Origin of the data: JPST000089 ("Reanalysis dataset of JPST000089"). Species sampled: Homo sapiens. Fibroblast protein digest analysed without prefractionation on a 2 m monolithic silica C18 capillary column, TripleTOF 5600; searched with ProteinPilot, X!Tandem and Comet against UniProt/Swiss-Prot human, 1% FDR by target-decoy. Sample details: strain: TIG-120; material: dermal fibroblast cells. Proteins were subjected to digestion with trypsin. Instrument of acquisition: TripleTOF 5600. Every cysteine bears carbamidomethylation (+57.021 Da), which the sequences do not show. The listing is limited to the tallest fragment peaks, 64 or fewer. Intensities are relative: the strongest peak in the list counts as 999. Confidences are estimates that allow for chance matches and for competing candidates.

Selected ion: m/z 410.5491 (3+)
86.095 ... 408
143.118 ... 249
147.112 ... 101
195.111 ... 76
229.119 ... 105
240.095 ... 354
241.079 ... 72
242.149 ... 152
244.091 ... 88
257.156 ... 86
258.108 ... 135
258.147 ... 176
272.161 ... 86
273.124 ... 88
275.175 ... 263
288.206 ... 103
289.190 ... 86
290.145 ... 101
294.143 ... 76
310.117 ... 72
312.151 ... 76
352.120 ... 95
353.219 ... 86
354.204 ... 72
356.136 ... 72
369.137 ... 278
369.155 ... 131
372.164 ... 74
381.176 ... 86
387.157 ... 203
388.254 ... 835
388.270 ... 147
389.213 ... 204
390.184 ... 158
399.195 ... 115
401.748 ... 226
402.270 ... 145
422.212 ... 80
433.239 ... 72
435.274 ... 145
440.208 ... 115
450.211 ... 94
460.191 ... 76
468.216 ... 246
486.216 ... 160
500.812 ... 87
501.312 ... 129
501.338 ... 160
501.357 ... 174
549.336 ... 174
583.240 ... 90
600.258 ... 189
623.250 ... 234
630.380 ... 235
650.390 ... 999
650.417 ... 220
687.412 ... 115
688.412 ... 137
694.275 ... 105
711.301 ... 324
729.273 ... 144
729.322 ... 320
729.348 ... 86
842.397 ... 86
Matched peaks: 86.095 = imm(L/I), 147.112 = y1, 229.119 = internal EV, 240.095 = b2-H2O, 241.079 = b2-NH3, 242.149 = internal LQ, 244.091 = internal NE, 257.156 = y2-H2O, 258.108 = b2, 258.147 = y2-NH3, 275.175 = y2, 369.137 = b3-H2O, 387.157 = b3, 388.254 = y3, 468.216 = b4-H2O, 486.216 = b4, 501.338 = y4, 583.240 = b5-NH3, 600.258 = b5, 630.380 = y5, 711.301 = b6-H2O, 729.322 = b6, 842.397 = b7
Peptide matches:
* EQEVNELLQK (confidence 0.99)
Modifications: none
Theoretical neutral mass: 1228.6299 Da
Mass error: -3.6 ppm
Intensity explained: 47%
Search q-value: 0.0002
From protein: Ankycorbin (RAI14, Q9P0K7)
Protein positions: 846-855
Organism: Homo sapiens
Residues the ladder does not order: E1-Q2